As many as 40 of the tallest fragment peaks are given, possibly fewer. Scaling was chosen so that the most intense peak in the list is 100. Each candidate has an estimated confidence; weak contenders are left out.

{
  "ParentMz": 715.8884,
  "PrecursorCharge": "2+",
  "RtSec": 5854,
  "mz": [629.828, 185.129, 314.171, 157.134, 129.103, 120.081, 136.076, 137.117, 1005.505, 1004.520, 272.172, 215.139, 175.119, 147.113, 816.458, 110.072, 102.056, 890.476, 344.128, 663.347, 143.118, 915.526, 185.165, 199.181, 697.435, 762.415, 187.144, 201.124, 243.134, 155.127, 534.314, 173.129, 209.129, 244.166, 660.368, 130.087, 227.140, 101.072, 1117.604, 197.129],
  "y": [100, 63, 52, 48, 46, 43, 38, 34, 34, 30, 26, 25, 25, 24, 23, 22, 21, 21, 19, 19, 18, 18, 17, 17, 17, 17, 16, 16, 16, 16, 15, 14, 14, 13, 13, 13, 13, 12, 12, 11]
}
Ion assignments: 175.119 (y1 +R) | 272.172 (y2 +P) | 663.347 (y5 +EYV) | 762.415 (y6 +V) | 890.476 (y8 +GA) | 1004.520 (y9 +N) | 1117.604 (y10 +I) | 185.129 (b2 +AI) | 314.171 (b3 +E) | 157.134 (a2) | 102.056 (Imm-E) | 136.076 (Imm-Y)
Best candidate: AIEINGAVEYVPR
Confidence: confident, 99%
Molecular formula: C64H103N17O20
Error: +4.0 ppm
Explained intensity: 37%
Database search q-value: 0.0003
Source protein: Small ribosomal subunit protein mS39 (Ptcd3, A1Z9A8)
Observed mass: 1429.762 Da
Order not shown by the fragments: A1-I2, G6-A7, E9-V11

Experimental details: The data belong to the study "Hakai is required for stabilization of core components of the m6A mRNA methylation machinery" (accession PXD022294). The material is from Drosophila melanogaster. The sample: strain: S2R+; material: cells; silac mix: Hakai knockdown (heavy) vs lacZ control knockdown (light), forward. The proteins were cleaved with trypsin. Tandem mass spectra were obtained on Q Exactive Plus by means of HCD fragmentation.